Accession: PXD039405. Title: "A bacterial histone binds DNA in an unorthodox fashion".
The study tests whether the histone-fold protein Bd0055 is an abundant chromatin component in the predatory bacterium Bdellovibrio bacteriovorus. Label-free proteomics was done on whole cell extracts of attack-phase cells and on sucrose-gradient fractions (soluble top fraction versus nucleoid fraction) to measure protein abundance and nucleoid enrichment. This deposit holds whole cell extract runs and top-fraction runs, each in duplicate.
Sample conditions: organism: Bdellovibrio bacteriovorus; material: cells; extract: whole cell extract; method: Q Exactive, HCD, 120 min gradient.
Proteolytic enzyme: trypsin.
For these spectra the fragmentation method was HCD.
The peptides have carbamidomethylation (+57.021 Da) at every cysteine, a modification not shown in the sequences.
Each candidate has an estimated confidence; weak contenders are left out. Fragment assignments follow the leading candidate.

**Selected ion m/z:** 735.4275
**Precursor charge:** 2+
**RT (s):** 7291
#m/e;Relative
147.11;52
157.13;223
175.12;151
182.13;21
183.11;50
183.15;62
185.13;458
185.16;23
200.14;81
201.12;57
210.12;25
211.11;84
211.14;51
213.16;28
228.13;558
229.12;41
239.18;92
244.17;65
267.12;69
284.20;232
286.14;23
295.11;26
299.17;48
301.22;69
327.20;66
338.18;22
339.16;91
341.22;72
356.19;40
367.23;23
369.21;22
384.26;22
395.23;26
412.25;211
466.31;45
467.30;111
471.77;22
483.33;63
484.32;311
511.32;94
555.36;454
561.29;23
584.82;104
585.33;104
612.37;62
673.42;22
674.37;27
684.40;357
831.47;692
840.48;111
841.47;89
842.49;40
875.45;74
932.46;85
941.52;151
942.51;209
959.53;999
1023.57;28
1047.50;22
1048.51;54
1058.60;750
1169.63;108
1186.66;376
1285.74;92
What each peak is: 959.53 y8, 1058.60 y9, 831.47 y7, 228.13 int VQ, 185.13 b2, 555.36 y5, 1186.66 y10, 684.40 y6, 484.32 y4, 284.20 b3, 157.13 a2, 412.25 b4, 942.51 y8-NH3, 175.12 y1, 941.52 y8-H2O, 467.30 y4-NH3, 1169.63 y10-NH3, 585.33 y10-H2O(2+) isotope, 584.82 y10-H2O(2+), 511.32 b5, 1285.74 y11, 200.14 int VQ-CO, 341.22 int LVQ, 327.20 int VQV, 483.33 a5, 183.15 int PL-CO, 211.14 int PL, 356.19 int QVQ, 213.16 int LV, 395.23 b4-NH3, 185.16 int LV-CO, 384.26 a4
Best match: ALVQVQFEAPLVR
Chance of being right: 0.99
Formula: C68H112N18O18
Calculated mass: 1468.8402 Da
Precursor error: +0.2 ppm
Matched intensity: 82%
Cleavages seen: 9 of 12
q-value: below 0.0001
Taxon: Bdellovibrio bacteriovorus
Measured neutral mass: 1468.840 Da
Stretches of unproven order: A1-L2, P10-V12